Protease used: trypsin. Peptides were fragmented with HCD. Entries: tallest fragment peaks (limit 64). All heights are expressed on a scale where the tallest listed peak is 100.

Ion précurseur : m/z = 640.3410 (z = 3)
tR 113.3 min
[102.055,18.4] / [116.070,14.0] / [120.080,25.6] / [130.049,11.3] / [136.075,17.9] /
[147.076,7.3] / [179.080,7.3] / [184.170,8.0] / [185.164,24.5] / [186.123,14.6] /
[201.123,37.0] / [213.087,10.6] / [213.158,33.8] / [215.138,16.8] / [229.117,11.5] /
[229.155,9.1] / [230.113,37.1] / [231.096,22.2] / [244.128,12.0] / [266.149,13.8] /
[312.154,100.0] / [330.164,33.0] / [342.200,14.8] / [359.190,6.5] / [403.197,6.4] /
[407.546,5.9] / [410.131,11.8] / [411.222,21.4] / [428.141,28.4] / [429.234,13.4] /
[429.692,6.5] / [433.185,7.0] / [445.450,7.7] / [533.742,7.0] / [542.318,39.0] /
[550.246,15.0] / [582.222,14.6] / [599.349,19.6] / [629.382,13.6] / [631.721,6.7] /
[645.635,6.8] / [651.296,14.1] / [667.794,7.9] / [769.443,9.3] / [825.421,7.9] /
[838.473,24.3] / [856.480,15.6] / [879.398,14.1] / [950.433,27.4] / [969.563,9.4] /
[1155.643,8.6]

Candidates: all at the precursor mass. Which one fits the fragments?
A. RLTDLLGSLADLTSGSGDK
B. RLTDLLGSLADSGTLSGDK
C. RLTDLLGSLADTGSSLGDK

RLTDLLGSLADLTSGSGDK (A). Tally of matched b and y ions: 11 for A, 9 for B and 9 for C.

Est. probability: 99%
Fragment annotation: 186.123 (b3++) | 244.128 (y2-H2O) | 312.154 (internal LTD-H2O) | 330.164 (internal LTD) | 342.200 (internal DLL) | 359.190 (internal LTSG) | 550.246 (y6) | 599.349 (b5) | 651.296 (y7) | 769.443 (b7) | 825.421 (y17++) | 838.473 (b8-H2O) | 856.480 (b8) | 879.398 (y9) | 950.433 (y10) | 969.563 (b9) | 1155.643 (b11)